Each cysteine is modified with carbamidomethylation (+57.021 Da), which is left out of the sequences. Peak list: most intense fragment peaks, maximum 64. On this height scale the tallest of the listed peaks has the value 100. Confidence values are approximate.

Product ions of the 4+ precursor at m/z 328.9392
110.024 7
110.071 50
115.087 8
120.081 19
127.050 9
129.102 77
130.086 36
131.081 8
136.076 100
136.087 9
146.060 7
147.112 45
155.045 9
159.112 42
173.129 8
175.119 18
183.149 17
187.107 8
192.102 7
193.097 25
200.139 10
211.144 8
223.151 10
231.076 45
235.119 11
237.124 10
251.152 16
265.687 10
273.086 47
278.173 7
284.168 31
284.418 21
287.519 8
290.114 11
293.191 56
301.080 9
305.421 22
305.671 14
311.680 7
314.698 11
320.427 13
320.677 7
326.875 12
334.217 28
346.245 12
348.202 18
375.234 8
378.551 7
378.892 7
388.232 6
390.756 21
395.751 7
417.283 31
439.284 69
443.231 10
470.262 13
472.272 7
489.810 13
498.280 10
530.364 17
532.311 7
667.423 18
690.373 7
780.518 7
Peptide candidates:
#1 NGYTPLHIAAKK (99%)
Modified residues: none; Calculated monoisotopic mass: 1311.7299 Da; Mass error: -1.7 ppm; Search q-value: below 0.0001
Peak labels: 110.071 immonium H | 129.102 y1-H2O | 130.086 y1-NH3 | 136.076 immonium Y | 147.112 y1 | 155.045 b2-NH3 | 183.149 internal PL-CO | 200.139 internal AK | 211.144 internal PL | 251.152 internal LH | 265.687 y5^2+ | 293.191 y8^3+ | 326.875 y9^3+ | 334.217 y6^2+ | 346.245 y3 | 348.202 internal PLH | 390.756 y7^2+ | 417.283 y4 | 439.284 y8^2+ | 489.810 y9^2+ | 530.364 y5 | 667.423 y6 | 780.518 y7

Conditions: The study covers Homo sapiens and Mus musculus. The peptides come from proteins digested with trypsin. Method used for fragmentation: HCD.